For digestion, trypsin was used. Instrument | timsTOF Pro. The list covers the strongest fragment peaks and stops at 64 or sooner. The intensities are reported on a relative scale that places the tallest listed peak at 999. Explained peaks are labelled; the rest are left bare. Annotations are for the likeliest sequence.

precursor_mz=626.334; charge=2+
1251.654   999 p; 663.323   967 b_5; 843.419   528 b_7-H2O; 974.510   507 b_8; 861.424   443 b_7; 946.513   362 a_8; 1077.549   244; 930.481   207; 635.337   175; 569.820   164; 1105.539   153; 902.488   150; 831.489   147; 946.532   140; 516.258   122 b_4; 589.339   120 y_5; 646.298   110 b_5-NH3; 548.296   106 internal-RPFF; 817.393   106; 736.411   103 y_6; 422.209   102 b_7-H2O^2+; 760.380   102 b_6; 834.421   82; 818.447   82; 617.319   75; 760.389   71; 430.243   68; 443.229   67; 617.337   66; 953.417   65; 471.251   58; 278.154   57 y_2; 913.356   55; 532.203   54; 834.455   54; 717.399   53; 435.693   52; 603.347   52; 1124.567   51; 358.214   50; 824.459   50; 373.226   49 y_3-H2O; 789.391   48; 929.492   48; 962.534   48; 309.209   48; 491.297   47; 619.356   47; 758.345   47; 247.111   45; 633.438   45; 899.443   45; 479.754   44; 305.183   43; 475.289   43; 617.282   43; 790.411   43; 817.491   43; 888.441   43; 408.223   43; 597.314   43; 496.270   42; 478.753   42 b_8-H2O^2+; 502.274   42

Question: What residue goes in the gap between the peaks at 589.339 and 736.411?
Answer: A difference of 147.072 is observed; it matches phenylalanine (F), residue mass 147.068.

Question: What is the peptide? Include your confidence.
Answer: DRPFFPTLMK
How sure: firm, 99%
Lower-ranked matches: none in contention

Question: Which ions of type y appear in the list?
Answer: y2, y5 and y6.

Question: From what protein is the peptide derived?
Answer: Nucleoside diphosphate kinase (LOC118494278, A0A8C9XU58, Sander lucioperca), residues 58 to 67.